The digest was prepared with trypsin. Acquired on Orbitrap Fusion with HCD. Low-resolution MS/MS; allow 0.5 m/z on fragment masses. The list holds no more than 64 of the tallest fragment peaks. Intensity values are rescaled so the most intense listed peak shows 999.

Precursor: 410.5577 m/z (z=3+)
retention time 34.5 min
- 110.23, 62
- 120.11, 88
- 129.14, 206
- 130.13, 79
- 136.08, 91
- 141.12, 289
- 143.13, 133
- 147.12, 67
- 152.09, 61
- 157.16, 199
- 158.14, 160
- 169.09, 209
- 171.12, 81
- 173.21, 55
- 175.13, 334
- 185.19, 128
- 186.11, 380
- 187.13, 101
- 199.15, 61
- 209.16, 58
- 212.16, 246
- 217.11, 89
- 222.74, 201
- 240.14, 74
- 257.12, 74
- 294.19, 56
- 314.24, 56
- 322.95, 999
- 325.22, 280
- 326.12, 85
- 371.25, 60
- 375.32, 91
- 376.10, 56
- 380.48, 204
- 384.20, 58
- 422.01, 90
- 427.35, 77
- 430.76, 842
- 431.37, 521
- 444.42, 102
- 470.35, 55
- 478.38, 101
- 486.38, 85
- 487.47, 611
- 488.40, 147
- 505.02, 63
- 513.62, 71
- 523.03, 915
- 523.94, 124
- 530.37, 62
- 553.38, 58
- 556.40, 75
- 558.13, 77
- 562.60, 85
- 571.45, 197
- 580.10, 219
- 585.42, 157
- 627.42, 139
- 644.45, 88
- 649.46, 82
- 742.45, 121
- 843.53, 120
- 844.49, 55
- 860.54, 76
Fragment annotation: y1 (175.13); y3 (444.42); y3^2+ (222.74); y5 (644.45); y5^2+ (322.95); y6^2+ (380.48); y7 (860.54); y7^2+ (430.76); y8^2+ (487.47); y9^2+ (523.03); y10^2+ (580.10); b2 (186.11); b3 (257.12); y3-17 (427.35); y4-17 (556.40); y6-18^2+ (371.25); y8-18^2+ (478.38); b2-17 (169.09); b3-17 (240.14)
Matches: {"ANALTDAELRR": "99%"}
Modified residues: none
Calculated mass: 1228.6524 Da
Matched intensity: 52%
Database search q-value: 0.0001
Observed mass: 1228.651 Da
Order not fixed by the main ion series: A7-E8, L9-R10